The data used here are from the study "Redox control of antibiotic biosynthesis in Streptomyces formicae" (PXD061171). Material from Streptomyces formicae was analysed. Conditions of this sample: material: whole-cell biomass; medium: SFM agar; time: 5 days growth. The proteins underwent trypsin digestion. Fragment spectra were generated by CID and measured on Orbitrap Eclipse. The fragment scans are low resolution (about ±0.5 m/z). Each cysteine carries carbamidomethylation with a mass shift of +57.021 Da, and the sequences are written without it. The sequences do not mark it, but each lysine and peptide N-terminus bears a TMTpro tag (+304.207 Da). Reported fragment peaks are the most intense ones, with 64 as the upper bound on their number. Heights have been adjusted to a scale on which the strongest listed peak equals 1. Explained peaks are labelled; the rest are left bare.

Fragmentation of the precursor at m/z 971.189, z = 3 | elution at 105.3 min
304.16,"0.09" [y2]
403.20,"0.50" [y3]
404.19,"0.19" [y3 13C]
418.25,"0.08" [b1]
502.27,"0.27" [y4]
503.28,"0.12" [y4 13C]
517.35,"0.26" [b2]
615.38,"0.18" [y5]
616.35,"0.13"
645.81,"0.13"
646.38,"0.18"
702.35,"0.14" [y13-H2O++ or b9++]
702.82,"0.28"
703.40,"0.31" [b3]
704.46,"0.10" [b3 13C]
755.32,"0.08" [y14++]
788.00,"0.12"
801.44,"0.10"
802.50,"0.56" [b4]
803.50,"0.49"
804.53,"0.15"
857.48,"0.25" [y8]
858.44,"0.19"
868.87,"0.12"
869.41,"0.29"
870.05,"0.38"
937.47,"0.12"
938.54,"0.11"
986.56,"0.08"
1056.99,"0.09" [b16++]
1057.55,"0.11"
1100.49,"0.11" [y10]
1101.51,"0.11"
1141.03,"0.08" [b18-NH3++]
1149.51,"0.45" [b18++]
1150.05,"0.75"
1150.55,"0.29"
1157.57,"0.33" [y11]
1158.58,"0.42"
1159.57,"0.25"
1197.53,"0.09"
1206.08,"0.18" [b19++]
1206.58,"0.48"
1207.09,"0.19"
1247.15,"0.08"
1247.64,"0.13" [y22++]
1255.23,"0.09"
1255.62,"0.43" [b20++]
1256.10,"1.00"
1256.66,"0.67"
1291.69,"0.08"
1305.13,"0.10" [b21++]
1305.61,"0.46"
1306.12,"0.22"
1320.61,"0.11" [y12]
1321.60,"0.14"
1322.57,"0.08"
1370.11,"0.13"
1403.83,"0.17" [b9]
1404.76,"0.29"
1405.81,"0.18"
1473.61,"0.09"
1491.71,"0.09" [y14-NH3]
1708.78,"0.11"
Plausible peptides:
- LVWVYPDLLSTYGDQGNALVVER	99%
PTMs: only the fixed ones | Share of listed intensity explained: 37% | Cleavages seen: 14 of 22 | Precursor neutral mass: 2910.545 Da